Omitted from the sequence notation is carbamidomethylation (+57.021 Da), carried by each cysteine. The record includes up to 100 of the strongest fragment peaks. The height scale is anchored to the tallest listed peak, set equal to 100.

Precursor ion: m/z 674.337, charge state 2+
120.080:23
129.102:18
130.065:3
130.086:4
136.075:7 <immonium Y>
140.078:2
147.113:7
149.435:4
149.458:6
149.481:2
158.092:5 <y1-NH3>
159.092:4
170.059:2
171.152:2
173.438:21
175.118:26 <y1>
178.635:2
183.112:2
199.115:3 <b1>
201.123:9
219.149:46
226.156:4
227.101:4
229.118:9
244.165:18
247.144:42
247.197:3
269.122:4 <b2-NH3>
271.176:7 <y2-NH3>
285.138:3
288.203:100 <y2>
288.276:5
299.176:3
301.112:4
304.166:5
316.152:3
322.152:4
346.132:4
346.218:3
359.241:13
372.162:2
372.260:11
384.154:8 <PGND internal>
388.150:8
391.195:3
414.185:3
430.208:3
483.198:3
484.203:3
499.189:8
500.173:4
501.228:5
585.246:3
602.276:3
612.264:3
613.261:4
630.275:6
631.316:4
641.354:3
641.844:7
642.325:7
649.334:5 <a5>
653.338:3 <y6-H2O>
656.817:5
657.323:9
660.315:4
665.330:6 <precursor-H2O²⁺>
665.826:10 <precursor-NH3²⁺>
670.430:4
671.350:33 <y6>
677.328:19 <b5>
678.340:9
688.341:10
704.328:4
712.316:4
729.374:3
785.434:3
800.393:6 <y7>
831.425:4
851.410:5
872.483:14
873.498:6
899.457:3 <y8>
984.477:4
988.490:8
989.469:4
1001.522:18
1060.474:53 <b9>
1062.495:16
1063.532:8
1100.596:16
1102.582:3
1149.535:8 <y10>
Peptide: (+42.01)-RSYVEPGNDLR 70%
Observed mass: 1346.659 Da

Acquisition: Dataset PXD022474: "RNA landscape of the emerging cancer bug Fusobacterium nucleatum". Sample source (organism): Fusobacterium nucleatum subsp. nucleatum ATCC 23726. Experimental condition: strain: ATCC 23726. Cleaved with trypsin. Fragmentation was carried out by HCD, with Orbitrap Fusion as the instrument.